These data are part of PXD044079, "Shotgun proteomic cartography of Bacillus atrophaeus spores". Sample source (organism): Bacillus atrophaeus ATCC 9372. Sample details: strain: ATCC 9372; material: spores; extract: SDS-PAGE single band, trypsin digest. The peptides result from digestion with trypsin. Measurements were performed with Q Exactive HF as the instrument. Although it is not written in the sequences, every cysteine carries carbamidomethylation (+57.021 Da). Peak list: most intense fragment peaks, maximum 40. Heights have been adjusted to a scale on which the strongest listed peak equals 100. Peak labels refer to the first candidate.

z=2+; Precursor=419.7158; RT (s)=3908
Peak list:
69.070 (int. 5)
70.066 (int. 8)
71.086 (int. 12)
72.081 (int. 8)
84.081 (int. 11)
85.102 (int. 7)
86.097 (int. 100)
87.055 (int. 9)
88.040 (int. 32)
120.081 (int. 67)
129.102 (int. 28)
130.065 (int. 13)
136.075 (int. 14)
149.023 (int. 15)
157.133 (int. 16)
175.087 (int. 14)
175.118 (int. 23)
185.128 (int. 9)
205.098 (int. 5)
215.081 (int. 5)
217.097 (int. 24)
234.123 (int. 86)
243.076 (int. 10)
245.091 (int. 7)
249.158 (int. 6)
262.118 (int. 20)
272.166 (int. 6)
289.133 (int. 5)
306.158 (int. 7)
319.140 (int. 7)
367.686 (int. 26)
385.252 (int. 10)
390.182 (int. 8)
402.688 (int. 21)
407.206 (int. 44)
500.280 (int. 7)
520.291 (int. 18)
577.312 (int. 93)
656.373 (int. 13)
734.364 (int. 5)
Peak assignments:
175.118,y(1) +R
306.158,y(2) +M
407.206,y(3) +T
520.291,y(4) +I
577.312,y(5) +G
262.118,b(2) +NF
319.140,b(3) +G
289.133,y(2)-17
390.182,y(3)-17
245.091,b(2)-17
87.055,a(1)
234.123,a(2)
205.098,internal-FG
86.097,imm L/I
120.081,imm F
ID: NFGITMR
Assignment confidence: 99%
Theoretical neutral mass: 837.4167 Da | Precursor mass error: +0.4 ppm | Share of listed intensity explained: 61% | Protein match: Polyamine aminopropyltransferase (speE, A0ABN3ZF21) | Protein's organism: Bacillus atrophaeus | Order not fixed by the main ion series: N1-F2